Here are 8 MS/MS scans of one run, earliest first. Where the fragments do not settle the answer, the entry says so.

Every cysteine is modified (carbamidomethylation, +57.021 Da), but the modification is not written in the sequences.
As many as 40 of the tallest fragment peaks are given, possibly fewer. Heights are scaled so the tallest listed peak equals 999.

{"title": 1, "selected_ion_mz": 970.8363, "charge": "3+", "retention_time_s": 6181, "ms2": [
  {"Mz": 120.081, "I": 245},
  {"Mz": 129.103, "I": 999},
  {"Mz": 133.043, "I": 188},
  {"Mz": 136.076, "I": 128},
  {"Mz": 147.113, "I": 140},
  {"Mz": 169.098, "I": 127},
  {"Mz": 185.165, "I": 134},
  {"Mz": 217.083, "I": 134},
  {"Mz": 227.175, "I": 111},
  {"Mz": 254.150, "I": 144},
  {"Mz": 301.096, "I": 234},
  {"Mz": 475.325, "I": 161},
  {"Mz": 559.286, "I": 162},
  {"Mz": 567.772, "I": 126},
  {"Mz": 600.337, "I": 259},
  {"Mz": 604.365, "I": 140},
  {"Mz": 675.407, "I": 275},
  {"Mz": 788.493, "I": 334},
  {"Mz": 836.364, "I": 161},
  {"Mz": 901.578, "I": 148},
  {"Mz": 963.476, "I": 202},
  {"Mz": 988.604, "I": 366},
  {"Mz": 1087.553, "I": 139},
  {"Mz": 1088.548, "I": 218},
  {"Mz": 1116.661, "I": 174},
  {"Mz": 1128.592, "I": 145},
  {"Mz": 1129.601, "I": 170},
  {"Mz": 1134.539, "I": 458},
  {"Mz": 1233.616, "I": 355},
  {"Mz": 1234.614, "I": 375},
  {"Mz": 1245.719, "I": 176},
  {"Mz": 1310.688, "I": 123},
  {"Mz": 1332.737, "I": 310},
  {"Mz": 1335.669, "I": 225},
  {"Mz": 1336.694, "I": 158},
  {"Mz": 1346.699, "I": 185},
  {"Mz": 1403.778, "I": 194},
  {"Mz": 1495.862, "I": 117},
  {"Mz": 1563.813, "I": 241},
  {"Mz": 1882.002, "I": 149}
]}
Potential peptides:
- KVIGSDTFDNGVICASEQSIIAETVKK at M+1 99%
Intensity explained: 71%; Cleavages seen: 16 of 26; Neutral mass: 2909.487 Da (M+1 peak)
What each peak is:
m/z 147.113: y(1)
m/z 475.325: y(4)
m/z 604.365: y(5)
m/z 675.407: y(6)
m/z 788.493: y(7)
m/z 901.578: y(8)
m/z 988.604: y(9)
m/z 1116.661: y(10)
m/z 1245.719: y(11)
m/z 1332.737: y(12)
m/z 1403.778: y(13)
m/z 1563.813: y(14)
m/z 600.337: b(6)
m/z 963.476: b(9)
m/z 1134.539: b(11)
m/z 567.772: b(11)++
m/z 1233.616: b(12)
m/z 1346.699: b(13)
m/z 129.103: y(1)-H2O
m/z 217.083: internal DT
m/z 227.175: internal II
m/z 120.081: F immonium
m/z 133.043: C(cam) immonium
m/z 1234.614: b(12) iso1

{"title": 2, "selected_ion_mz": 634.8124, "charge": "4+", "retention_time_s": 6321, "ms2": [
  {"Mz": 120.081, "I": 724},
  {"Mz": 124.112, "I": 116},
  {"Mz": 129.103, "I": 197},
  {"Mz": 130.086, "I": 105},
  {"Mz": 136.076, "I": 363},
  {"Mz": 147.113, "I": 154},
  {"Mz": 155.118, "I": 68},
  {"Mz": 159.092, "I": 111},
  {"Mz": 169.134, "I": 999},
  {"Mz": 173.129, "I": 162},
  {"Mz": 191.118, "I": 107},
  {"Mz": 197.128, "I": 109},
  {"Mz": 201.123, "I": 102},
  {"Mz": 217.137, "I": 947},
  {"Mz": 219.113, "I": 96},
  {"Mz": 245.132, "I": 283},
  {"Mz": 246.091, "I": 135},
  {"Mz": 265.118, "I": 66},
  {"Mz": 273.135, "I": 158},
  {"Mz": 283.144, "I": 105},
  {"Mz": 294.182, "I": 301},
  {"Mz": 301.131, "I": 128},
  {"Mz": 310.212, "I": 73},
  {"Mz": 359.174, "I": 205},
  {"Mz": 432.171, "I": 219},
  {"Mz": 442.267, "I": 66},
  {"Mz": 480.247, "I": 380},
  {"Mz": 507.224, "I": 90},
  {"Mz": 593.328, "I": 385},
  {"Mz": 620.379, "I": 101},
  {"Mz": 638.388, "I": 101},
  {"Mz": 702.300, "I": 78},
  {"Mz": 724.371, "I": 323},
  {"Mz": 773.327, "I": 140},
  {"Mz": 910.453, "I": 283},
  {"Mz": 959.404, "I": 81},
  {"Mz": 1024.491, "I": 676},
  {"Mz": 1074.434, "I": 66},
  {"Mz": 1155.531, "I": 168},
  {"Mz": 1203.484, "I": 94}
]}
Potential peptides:
- EKLAPVLAFYTVEDWHEACEK at M+1 90%
Intensity explained: 28%; Cleavages seen: 9 of 20; Neutral mass: 2535.220 Da (M+1 peak)
What each peak is:
m/z 147.113: y(1)
m/z 507.224: y(4)
m/z 773.327: y(6)
m/z 959.404: y(7)
m/z 1074.434: y(8)
m/z 1203.484: y(9)
m/z 702.300: y(11)++
m/z 442.267: b(4)
m/z 638.388: b(6)
m/z 129.103: y(1)-H2O
m/z 130.086: y(1)-NH3
m/z 620.379: b(6)-H2O
m/z 310.212: internal PVL
m/z 120.081: F immonium
m/z 136.076: Y immonium
m/z 159.092: W immonium

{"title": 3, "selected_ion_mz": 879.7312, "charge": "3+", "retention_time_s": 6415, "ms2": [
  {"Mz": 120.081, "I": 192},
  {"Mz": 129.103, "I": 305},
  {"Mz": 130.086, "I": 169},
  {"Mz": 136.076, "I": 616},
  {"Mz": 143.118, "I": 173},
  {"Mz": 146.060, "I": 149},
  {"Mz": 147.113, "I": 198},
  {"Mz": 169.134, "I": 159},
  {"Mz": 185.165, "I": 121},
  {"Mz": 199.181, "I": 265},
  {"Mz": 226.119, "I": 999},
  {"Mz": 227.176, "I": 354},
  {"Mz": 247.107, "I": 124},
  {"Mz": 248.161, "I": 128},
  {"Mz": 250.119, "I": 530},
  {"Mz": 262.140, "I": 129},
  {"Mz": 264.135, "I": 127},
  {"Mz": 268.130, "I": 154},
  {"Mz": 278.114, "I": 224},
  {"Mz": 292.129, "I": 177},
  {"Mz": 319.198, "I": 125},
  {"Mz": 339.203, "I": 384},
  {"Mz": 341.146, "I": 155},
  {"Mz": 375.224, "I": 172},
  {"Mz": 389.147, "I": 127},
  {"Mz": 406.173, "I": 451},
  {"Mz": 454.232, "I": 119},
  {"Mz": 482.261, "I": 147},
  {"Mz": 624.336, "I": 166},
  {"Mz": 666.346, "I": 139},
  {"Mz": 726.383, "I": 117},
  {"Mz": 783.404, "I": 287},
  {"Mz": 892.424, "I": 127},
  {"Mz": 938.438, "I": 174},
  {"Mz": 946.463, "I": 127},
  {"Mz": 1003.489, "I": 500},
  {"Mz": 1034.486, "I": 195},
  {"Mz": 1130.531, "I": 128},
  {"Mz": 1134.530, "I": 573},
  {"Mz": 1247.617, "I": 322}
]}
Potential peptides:
- NYQYPSTPSISHMFAMDYQLDK at M+1 90%
Intensity explained: 36%; Cleavages seen: 8 of 21; Neutral mass: 2636.172 Da (M+1 peak)
What each peak is:
m/z 147.113: y(1)
m/z 262.140: y(2)
m/z 375.224: y(3)
m/z 666.346: y(5)
m/z 1130.531: y(9)
m/z 1034.486: y(18)++
m/z 278.114: b(2)
m/z 406.173: b(3)
m/z 129.103: y(1)-H2O
m/z 130.086: y(1)-NH3
m/z 389.147: b(3)-NH3
m/z 250.119: a(2)
m/z 120.081: F immonium
m/z 136.076: Y immonium

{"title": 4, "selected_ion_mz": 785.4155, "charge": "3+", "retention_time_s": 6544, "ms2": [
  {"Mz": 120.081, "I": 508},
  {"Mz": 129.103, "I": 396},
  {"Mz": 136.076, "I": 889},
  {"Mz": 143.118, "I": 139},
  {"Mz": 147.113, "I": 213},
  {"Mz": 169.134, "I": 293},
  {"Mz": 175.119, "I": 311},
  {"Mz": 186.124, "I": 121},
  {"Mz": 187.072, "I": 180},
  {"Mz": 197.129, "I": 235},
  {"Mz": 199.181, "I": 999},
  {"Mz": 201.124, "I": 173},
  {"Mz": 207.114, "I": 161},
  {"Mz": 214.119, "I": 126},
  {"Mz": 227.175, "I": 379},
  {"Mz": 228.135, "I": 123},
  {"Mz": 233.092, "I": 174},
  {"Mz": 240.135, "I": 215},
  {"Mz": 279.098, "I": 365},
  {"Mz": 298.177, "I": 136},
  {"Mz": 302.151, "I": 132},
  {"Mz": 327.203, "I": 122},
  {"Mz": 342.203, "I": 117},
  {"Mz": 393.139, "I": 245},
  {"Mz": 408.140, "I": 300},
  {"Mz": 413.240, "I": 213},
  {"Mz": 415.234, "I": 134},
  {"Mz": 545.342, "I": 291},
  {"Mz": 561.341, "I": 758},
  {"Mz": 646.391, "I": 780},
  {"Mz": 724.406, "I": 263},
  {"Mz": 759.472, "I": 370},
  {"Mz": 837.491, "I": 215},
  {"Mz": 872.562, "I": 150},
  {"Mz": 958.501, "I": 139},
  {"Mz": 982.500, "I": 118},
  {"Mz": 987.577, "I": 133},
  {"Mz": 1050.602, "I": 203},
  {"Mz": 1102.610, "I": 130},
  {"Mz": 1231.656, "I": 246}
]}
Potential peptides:
- IIYNDFVEKEDDIITGTVIR at M+1 99%
Intensity explained: 52%; Cleavages seen: 10 of 19; Neutral mass: 2353.225 Da (M+1 peak)
What each peak is:
m/z 175.119: y(1)
m/z 545.342: y(5)
m/z 646.391: y(6)
m/z 759.472: y(7)
m/z 872.562: y(8)
m/z 987.577: y(9)
m/z 1102.610: y(10)
m/z 1231.656: y(11)
m/z 982.500: y(17)++
m/z 227.175: b(2)
m/z 199.181: a(2)
m/z 201.124: internal TV
m/z 342.203: internal DII
m/z 393.139: internal YND
m/z 120.081: F immonium
m/z 136.076: Y immonium

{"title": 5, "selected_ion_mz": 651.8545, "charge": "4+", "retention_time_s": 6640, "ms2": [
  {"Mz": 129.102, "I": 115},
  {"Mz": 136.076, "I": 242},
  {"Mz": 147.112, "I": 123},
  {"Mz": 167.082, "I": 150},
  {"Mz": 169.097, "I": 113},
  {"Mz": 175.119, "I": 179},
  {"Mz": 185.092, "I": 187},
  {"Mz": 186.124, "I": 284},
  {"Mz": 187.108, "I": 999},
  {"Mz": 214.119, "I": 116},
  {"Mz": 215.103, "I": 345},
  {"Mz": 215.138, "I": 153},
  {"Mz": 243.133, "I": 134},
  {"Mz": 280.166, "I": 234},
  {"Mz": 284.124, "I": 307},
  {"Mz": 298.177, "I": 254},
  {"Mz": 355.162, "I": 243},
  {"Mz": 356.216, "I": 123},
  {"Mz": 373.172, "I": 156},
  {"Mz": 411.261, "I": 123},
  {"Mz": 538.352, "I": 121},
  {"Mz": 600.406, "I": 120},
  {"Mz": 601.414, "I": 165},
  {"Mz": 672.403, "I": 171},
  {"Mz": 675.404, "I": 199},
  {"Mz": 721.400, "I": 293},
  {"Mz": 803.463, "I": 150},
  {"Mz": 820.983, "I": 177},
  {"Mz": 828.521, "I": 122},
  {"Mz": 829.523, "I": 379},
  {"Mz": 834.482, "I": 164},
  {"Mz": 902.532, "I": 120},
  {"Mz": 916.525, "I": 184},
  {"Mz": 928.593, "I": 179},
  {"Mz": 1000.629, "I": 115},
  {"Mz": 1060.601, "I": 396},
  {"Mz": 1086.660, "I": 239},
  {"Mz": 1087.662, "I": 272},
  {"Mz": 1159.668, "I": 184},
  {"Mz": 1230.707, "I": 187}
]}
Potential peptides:
- NVDSYEAAIPSLLAVSAVQHHLIR at M+1 90%
Intensity explained: 37%; Cleavages seen: 11 of 23; Neutral mass: 2603.389 Da (M+1 peak)
What each peak is:
m/z 175.119: y(1)
m/z 538.352: y(4)
m/z 675.404: y(5)
m/z 803.463: y(6)
m/z 902.532: y(7)
m/z 1060.601: y(9)
m/z 1159.668: y(10)
m/z 1230.707: y(11)
m/z 672.403: y(12)++
m/z 820.983: y(15)++
m/z 214.119: b(2)
m/z 186.124: a(2)
m/z 280.166: internal IPS-H2O
m/z 298.177: internal IPS
m/z 411.261: internal IPSL
m/z 136.076: Y immonium

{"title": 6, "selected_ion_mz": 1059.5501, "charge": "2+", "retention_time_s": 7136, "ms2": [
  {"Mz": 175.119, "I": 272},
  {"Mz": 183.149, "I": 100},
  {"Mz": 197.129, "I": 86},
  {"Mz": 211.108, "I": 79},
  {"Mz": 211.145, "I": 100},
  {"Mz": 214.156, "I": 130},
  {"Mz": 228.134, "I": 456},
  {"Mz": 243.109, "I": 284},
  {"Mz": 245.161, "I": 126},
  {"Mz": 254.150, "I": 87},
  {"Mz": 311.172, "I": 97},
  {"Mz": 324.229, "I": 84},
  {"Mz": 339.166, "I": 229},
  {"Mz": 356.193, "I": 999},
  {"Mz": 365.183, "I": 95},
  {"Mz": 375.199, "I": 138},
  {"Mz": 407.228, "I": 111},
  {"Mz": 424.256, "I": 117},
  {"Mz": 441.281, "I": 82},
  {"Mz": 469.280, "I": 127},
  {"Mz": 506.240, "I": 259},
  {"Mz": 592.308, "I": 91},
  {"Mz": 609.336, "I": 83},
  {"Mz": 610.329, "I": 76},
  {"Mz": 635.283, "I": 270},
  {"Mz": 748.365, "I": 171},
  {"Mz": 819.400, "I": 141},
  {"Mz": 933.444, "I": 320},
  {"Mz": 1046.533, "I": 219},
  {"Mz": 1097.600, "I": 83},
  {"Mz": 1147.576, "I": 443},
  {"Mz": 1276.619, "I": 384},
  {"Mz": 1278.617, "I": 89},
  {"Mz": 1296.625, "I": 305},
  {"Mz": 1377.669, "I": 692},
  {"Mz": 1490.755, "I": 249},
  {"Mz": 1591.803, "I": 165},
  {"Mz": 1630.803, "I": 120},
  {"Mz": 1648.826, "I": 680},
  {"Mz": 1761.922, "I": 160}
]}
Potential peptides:
- LNQIGTLTETLNAIEMAER at M+1 99%
Intensity explained: 80%; Cleavages seen: 16 of 18; Neutral mass: 2117.086 Da (M+1 peak)
What each peak is:
m/z 175.119: y(1)
m/z 375.199: y(3)
m/z 506.240: y(4)
m/z 635.283: y(5)
m/z 748.365: y(6)
m/z 819.400: y(7)
m/z 933.444: y(8)
m/z 1046.533: y(9)
m/z 1147.576: y(10)
m/z 1276.619: y(11)
m/z 1377.669: y(12)
m/z 1490.755: y(13)
m/z 1591.803: y(14)
m/z 1648.826: y(15)
m/z 1761.922: y(16)
m/z 228.134: b(2)
m/z 356.193: b(3)
m/z 469.280: b(4)
m/z 1630.803: y(15)-H2O
m/z 211.108: b(2)-NH3
m/z 339.166: b(3)-NH3
m/z 609.336: b(6)-H2O
m/z 441.281: a(4)
m/z 243.109: internal NQ

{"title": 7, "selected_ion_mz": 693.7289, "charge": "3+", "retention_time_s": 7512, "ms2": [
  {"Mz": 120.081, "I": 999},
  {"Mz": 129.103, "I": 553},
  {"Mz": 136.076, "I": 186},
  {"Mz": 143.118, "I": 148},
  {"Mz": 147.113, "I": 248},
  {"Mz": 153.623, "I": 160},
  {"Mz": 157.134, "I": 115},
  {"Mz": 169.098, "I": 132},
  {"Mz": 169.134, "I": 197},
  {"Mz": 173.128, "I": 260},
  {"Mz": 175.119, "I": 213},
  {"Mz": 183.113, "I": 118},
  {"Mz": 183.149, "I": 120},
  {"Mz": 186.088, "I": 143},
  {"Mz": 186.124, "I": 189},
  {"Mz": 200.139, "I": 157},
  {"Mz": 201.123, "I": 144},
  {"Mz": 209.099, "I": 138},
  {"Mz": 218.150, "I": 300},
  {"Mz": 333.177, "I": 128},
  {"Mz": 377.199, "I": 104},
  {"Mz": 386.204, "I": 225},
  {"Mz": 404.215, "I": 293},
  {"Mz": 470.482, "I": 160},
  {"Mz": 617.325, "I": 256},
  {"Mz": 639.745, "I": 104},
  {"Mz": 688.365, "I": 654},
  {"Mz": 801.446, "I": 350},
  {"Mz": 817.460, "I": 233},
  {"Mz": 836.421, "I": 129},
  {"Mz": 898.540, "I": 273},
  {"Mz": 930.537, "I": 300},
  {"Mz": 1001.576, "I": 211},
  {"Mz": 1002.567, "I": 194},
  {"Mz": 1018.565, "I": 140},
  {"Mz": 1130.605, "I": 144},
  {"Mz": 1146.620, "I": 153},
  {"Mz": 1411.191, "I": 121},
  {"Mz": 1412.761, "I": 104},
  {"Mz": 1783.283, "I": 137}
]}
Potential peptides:
- KFINSLNLFSLLANVADAK at M+1 99%
Intensity explained: 64%; Cleavages seen: 10 of 18; Neutral mass: 2078.165 Da (M+1 peak)
What each peak is:
m/z 147.113: y(1)
m/z 218.150: y(2)
m/z 333.177: y(3)
m/z 404.215: y(4)
m/z 617.325: y(6)
m/z 688.365: y(7)
m/z 801.446: y(8)
m/z 1001.576: y(10)
m/z 817.460: b(7)
m/z 930.537: b(8)
m/z 129.103: y(1)-H2O
m/z 200.139: y(2)-H2O
m/z 201.123: y(2)-NH3
m/z 386.204: y(4)-H2O
m/z 1130.605: y(11)-H2O
m/z 186.124: b(3)-H2O++
m/z 1146.620: b(10)-H2O
m/z 186.088: internal AN
m/z 120.081: F immonium

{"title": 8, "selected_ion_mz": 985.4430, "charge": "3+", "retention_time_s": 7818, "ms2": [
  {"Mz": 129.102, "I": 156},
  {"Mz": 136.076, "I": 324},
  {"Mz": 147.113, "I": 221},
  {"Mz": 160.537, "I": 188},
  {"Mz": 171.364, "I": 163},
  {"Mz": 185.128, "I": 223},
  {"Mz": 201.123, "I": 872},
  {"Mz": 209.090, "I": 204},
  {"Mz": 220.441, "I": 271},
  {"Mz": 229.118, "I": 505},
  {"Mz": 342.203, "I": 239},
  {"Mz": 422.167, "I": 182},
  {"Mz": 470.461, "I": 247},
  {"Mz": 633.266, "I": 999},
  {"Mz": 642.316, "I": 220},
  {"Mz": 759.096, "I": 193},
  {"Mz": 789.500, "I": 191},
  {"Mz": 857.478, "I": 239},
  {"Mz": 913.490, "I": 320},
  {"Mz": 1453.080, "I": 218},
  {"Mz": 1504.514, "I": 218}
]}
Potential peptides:
- DLIADSTEAMAMAHAFDALVM[Oxidation]VPNCDK at M+2 25%
- DLIADSTEAMAM[Oxidation]AHAFDALVMVPNCDK at M+2 15%
- DLIADSTEAM[Oxidation]AMAHAFDALVMVPNCDK at M+2 15%
The peaks do not settle the modification site.
Neutral mass: 2953.307 Da (M+2 peak)
What each peak is under the best match:
m/z 147.113: y(1)
m/z 422.167: y(3)
m/z 633.266: y(5)
m/z 229.118: b(2)
m/z 342.203: b(3)
m/z 129.102: y(1)-H2O
m/z 201.123: a(2)
m/z 185.128: internal IA

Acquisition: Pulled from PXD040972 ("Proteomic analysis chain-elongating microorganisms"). Cell pellets lysed by bead beating in TEAB/NaDOC/B-PER, TCA precipitation, reduction, alkylation, trypsin digestion, HLB SPE; nanoLC C18 (EASY-nLC 1200) with Q Exactive Plus Orbitrap, DDA top 10, label-free quantification. Sample conditions: organism: Clostridium kluyveri-dominated enrichment culture; material: cell pellet; medium: mineral medium. Enzyme: trypsin. The method of fragmentation was HCD.